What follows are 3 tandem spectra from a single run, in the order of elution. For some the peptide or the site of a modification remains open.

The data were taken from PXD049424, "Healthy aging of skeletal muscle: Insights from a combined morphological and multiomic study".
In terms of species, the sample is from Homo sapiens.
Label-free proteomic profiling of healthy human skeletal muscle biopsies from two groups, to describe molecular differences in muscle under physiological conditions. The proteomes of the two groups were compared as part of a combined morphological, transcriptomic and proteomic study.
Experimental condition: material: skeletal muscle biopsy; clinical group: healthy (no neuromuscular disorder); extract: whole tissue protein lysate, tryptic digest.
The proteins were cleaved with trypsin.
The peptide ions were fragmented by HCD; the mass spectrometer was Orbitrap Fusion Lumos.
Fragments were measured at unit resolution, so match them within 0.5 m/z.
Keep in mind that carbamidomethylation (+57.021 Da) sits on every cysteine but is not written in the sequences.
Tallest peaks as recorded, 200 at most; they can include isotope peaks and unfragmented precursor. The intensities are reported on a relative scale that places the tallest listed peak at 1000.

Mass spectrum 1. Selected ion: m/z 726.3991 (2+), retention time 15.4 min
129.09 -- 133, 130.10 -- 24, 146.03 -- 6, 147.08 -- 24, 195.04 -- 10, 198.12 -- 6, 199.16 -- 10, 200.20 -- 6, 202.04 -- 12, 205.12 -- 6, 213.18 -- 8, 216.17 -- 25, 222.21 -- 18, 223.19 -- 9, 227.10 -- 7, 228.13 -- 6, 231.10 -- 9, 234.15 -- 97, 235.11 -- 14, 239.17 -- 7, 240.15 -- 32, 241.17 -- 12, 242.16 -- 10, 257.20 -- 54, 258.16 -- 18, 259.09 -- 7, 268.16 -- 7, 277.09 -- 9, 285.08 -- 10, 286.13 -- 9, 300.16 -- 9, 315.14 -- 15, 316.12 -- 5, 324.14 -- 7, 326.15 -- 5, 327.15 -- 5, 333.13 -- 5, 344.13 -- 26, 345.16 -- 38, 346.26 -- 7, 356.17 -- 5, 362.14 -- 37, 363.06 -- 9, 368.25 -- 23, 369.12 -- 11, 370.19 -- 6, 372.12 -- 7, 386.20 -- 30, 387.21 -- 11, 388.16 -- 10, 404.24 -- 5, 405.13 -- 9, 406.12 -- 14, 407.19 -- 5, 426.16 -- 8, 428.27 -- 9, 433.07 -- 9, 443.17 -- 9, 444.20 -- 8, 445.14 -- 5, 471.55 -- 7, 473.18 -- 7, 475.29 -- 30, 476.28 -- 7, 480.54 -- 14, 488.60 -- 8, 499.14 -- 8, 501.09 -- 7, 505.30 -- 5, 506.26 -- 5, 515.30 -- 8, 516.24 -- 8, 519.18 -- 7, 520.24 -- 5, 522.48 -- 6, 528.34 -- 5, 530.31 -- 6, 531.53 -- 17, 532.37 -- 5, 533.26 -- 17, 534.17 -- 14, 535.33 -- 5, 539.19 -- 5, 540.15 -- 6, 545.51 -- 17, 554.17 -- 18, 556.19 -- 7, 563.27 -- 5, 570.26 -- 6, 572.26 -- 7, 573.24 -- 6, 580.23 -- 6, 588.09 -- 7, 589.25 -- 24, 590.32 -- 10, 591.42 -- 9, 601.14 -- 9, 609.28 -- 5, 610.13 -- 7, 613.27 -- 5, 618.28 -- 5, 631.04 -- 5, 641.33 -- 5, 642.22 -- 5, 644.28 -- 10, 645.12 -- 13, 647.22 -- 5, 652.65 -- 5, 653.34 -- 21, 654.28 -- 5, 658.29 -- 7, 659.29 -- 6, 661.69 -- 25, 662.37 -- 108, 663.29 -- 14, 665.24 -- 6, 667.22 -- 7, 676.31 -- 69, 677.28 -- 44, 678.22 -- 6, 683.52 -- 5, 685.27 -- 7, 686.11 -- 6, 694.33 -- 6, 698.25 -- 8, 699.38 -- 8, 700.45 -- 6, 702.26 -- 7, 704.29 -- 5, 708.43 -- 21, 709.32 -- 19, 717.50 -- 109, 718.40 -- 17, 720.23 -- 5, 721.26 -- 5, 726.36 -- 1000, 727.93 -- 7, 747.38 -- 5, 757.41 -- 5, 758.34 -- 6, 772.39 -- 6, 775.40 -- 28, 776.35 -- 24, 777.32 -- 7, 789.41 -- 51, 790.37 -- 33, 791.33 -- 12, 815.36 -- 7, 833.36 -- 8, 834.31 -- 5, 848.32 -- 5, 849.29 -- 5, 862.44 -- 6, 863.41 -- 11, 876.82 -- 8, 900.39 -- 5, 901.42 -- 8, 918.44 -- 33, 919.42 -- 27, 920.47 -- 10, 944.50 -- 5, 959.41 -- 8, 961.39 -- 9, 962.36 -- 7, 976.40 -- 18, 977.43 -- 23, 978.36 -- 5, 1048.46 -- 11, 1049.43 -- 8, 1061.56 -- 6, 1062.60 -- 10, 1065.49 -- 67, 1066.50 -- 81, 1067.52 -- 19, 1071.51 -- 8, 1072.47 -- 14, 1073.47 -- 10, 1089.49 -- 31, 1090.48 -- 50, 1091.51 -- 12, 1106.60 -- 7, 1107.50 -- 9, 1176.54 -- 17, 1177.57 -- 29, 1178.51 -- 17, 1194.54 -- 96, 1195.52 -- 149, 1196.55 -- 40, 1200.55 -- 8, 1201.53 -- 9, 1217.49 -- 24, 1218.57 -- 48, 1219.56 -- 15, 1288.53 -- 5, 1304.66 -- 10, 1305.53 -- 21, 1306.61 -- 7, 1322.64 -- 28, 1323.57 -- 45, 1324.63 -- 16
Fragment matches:
- 147.08: y1 +K
- 234.15: y2 +S
- 362.14: y3 +Q
- 475.29: y4 +L
- 589.25: y5 +N
- 676.31: y6 +S
- 789.41: y7 +I
- 918.44: y8 +E
- 1065.49: y9 +F
- 1194.54: y10 +E
- 1322.64: y11 +K
- 257.20: b2 +KK
- 386.20: b3 +E
- 533.26: b4 +F
- 662.37: b5 +E
- 775.40: b6 +I
- 862.44: b7 +S
- 976.40: b8 +N
- 1089.49: b9 +L
- 1217.49: b10 +Q
- 129.09: y1-H2O
- 344.13: y3-H2O
- 345.16: y3-NH3
- 572.26: y5-NH3
- 658.29: y6-H2O
- 772.39: y7-NH3
- 900.39: y8-H2O
- 901.42: y8-NH3
- 1048.46: y9-NH3
- 1176.54: y10-H2O
- 1177.57: y10-NH3
- 239.17: b2-H2O
- 240.15: b2-NH3
- 368.25: b3-H2O
- 515.30: b4-H2O
- 516.24: b4-NH3
- 644.28: b5-H2O
- 757.41: b6-H2O
- 758.34: b6-NH3
- 959.41: b8-NH3
- 1071.51: b9-H2O
- 1072.47: b9-NH3
- 1200.55: b10-NH3
- 505.30: a4
- 363.06: y3 iso1
- 387.21: b3 iso1
- 476.28: y4 iso1
- 590.32: y5 iso1
- 663.29: b5 iso1
- 790.37: y7 iso1
- 1049.43: y9-NH3 iso1
- 1073.47: b9-NH3 iso1
- 1178.51: y10-NH3 iso1
Candidate peptides:
- KKEFEISNLQSK at M+1 (prob. 98%)
Formula: C64H107N17O21; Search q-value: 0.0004; Source protein: Myosin-2 (MYH2, Q9UKX2)

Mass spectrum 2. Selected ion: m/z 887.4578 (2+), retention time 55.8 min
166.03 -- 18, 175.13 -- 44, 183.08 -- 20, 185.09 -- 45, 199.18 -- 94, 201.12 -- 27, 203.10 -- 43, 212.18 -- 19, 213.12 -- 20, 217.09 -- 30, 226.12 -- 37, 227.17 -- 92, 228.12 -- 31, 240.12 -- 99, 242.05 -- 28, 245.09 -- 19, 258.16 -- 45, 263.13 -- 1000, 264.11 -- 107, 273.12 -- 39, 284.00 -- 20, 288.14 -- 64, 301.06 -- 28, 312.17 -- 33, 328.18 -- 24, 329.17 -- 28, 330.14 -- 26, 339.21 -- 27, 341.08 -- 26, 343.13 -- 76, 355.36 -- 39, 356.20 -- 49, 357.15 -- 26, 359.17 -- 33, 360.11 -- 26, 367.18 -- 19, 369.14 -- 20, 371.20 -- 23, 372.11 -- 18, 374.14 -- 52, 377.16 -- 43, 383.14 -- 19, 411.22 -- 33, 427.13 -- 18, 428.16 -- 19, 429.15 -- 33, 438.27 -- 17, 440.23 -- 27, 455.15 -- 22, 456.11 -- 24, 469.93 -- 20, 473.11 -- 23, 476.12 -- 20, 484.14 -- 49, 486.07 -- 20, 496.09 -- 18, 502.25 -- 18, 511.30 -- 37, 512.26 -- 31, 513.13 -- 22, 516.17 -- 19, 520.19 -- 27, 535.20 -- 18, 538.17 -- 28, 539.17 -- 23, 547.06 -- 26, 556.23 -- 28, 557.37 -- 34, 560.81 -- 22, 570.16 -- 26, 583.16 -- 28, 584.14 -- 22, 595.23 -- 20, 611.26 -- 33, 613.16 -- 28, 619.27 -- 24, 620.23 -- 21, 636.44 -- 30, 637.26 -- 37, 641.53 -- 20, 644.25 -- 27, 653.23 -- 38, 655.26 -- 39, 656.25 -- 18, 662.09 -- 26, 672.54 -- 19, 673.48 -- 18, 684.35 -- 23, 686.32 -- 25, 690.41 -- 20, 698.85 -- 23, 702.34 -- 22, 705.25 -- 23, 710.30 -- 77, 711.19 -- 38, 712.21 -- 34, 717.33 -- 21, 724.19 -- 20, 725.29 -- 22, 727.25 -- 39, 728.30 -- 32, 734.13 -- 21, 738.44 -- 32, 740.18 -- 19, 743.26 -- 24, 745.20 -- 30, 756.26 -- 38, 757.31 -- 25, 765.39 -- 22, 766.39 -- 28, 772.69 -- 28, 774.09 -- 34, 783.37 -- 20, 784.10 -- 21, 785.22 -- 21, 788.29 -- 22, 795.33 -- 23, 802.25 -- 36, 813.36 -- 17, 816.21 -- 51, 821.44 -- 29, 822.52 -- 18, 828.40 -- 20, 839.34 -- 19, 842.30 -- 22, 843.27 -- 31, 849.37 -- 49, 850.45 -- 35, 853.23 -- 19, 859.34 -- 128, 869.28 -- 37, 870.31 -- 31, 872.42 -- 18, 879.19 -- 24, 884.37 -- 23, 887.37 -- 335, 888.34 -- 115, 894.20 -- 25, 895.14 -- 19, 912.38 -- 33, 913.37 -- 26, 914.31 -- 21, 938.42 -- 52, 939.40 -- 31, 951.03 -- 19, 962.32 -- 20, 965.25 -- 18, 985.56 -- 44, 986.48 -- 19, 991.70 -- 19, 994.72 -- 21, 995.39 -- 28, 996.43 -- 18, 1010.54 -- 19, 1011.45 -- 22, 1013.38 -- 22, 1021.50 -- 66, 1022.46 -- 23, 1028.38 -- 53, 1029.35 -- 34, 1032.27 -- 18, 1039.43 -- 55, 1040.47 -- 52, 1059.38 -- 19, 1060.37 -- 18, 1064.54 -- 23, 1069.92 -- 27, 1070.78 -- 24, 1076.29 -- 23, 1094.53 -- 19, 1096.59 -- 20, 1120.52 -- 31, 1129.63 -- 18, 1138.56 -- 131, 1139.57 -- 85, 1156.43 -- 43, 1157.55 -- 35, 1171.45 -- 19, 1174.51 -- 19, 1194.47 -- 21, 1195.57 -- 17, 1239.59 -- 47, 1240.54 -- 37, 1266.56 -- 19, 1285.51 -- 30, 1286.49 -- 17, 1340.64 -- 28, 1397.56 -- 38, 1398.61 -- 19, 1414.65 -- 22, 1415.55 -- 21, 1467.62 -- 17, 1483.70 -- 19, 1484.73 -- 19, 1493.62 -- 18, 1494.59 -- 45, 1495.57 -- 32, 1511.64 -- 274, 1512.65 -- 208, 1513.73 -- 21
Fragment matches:
- 263.13: y2 +PF
- 377.16: y3 +N
- 1064.54: y10
- 227.17: b2 +II
- 356.20: b3 +E
- 710.30: b6 +KPE
- 938.42: b8 +PM
- 1039.43: b9 +T
- 1138.56: b10 +V
- 1239.59: b11 +T
- 1340.64: b12 +T
- 1511.64: b14 +GN
- 1021.50: b9-H2O
- 1120.52: b10-H2O
- 199.18: a2
- 328.18: a3
- 711.19: b6 iso1
- 939.40: b8 iso1
- 1139.57: b10 iso1
- 1240.54: b11 iso1
- 1512.65: b14 iso1
Candidate peptides:
- IIEKPEPMTVTTGNPF (prob. 99%)
Formula: C80H128N18O25S; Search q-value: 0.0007; Source protein: Titin (TTN, Q8WZ42)

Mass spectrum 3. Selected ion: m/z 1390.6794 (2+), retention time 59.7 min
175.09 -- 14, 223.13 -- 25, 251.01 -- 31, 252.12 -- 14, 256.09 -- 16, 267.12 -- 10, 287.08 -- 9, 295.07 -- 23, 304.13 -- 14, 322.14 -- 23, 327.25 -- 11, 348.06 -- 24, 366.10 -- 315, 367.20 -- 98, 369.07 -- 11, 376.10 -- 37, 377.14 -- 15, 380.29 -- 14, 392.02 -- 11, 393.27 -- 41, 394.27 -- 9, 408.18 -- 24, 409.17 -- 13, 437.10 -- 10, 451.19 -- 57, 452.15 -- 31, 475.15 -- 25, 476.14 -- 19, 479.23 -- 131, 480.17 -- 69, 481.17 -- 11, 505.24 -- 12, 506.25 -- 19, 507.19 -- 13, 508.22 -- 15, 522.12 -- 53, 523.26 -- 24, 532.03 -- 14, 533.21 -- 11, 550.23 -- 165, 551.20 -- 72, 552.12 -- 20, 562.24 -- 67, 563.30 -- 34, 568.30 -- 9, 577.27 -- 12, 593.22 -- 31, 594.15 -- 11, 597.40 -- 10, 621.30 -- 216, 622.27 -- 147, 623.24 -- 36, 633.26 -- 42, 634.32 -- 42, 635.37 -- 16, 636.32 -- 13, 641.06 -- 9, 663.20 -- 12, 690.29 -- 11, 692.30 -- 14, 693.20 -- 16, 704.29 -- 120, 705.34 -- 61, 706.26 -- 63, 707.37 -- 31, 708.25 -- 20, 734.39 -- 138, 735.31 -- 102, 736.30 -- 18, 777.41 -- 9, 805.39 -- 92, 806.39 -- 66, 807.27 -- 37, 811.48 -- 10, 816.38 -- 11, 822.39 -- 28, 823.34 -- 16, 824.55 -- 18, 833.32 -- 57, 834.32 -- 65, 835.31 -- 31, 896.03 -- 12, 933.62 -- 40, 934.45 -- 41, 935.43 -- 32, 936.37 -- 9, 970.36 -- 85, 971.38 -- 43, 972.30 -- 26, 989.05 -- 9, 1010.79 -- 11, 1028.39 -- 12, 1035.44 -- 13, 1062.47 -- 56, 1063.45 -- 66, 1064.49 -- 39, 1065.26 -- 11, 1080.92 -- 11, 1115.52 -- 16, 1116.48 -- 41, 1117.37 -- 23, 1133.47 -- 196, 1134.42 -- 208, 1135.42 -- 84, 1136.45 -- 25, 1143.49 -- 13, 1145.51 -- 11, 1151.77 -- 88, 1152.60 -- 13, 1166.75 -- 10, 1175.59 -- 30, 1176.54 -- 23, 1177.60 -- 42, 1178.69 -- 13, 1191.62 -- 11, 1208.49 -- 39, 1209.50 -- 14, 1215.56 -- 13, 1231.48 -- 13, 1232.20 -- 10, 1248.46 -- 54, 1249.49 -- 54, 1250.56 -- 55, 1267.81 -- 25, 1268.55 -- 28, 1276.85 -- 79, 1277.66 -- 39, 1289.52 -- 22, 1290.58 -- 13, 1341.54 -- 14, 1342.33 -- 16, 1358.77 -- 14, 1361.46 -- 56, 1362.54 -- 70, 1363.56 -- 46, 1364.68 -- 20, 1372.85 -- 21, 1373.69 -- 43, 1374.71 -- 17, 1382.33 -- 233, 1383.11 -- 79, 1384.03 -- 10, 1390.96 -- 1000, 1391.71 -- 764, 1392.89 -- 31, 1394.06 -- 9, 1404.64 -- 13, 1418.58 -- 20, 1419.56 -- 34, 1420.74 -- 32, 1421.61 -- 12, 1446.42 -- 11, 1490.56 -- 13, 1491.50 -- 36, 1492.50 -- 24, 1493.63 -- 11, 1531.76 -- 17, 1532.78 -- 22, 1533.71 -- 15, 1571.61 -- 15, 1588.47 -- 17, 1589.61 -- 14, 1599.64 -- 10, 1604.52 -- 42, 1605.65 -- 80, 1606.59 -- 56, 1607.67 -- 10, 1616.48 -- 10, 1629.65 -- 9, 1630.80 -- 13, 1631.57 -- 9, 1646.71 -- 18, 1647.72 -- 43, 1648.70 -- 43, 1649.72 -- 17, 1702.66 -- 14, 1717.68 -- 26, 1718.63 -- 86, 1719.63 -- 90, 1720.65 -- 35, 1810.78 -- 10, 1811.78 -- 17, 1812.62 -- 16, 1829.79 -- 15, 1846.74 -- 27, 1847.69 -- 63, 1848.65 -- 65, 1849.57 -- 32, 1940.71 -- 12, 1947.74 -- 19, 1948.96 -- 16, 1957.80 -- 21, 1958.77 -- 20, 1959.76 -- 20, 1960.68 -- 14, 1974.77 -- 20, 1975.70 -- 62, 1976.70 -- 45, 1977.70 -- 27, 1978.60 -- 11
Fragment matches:
- 175.09: y1 +R
- 376.10: y3 +NS
- 475.15: y4 +V
- 562.24: y5 +S
- 633.26: y6 +A
- 704.29: y7 +A
- 833.32: y8 +E
- 970.36: y9 +H
- 1133.47: y10 +Y
- 1248.46: y11 +D
- 1361.46: y12 +L
- 1490.56: y13 +E
- 1604.52: y14 +N
- 1717.68: y15 +L
- 1846.74: y16 +E
- 1975.70: y17 +Q[Deamidated]
- 1151.77: y21++
- 1276.85: y23++ +HI
- 366.10: b3 +VEH
- 479.23: b4 +I
- 550.23: b5 +A
- 621.30: b6 +A
- 734.39: b7 +L
- 805.39: b8 +A
- 934.45: b9 +Q[Deamidated]
- 1063.45: b10 +E
- 1419.56: b13 +LNE
- 1532.78: b14 +L
- 1647.72: b15 +D
- 1810.78: b16 +Y
- 1115.52: y10-H2O
- 1231.48: y11-NH3
- 1829.79: y16-NH3
- 1957.80: y17-H2O
- 348.06: b3-H2O
- 1630.80: b15-NH3
- 451.19: a4
- 593.22: a6
- 777.41: a8
- 1035.44: a10
- 367.20: b3 iso1
- 551.20: b5 iso1
- 705.34: y7 iso1
- 971.38: y9 iso1
- 1064.49: b10 iso1
- 1420.74: b13 iso1
- 1533.71: b14 iso1
- 1648.70: b15 iso1
- 1976.70: y17 iso1
Candidate peptides:
- VEHIAALAQ[Deamidated]ELNELDYHEAASVNSR (prob. 25%)
- VEHIAALAQELN[Deamidated]ELDYHEAASVNSR (prob. 15%)
- something unlisted (prob. 60%)
Too few site-determining ions to place the modification firmly.